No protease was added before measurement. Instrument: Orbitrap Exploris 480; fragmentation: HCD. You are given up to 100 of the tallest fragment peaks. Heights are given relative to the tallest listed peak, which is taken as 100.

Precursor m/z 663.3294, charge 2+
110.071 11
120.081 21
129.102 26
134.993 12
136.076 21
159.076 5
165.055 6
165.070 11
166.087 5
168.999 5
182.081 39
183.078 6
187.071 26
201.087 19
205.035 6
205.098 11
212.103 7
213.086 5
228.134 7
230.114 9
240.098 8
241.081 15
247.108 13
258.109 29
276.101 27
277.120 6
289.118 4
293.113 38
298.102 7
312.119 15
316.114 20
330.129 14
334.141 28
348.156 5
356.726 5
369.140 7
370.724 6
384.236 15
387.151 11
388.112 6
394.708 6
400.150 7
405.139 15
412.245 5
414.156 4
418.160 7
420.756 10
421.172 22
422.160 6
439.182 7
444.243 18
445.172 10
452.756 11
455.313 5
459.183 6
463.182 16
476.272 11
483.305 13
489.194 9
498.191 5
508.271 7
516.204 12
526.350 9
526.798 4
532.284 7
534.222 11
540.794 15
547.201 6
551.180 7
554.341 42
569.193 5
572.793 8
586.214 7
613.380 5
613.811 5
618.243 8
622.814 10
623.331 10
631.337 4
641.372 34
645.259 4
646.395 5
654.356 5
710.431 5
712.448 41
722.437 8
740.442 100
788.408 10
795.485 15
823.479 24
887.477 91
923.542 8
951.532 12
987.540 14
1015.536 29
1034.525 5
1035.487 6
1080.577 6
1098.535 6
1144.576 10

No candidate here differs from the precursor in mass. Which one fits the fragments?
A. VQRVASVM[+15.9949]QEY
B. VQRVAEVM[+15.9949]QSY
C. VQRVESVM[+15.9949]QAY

Option A.

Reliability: very high, 99%
Fragment matches:
136.076 imm(Y)
182.081 y1
228.134 b2
293.113 y2-H2O
334.141 SVM[+15.9949] internal
370.724 b7 2+
384.236 b3
421.172 y3-H2O
422.160 y3-NH3
439.182 y3
444.243 b8 2+
483.305 b4
508.271 b9 2+
526.350 a5
554.341 b5
569.193 y4-NH3
572.793 b10 2+
586.214 y4
613.380 a6
641.372 b6
712.448 a7
722.437 b7-H2O
740.442 b7
823.479 b8-CH4SO
887.477 b8
951.532 b9-CH4SO
987.540 a9
1015.536 b9
1034.525 y9-CH4SO
1080.577 b10-CH4SO
1144.576 b10